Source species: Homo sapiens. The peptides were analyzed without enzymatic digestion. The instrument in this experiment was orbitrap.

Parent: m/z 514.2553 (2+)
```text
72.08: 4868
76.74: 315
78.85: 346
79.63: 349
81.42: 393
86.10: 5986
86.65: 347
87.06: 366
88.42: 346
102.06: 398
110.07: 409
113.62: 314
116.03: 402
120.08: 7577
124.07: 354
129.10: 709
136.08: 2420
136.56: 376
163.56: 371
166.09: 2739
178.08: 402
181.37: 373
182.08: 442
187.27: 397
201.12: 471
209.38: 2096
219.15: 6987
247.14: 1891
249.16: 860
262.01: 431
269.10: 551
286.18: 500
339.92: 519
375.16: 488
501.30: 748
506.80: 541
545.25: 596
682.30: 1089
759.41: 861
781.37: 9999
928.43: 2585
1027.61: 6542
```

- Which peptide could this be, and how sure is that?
  #1 VFVDRAACF 99%

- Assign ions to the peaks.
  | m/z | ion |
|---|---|
| 781.37 | y7 |
| 120.08 | immonium F |
| 219.15 | a2 |
| 72.08 | immonium V |
| 166.09 | y1 |
| 928.43 | y8 |
| 247.14 | b2 |
| 682.30 | y6 |
| 759.41 | b7 |
| 269.10 | y2 |

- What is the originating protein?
  Serine palmitoyltransferase 1 (SPTLC1, O15269), residues 185 to 193.

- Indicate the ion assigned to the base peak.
  Ion: y7. m/z: 781.37. Corresponds to the last 7 residues (VDRAACF), charge 1+.

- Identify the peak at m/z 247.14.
  m/z 247.14: b2, the first 2 residues (VF), charge 1+.

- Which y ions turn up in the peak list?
  y1, y2, y6, y7 and y8.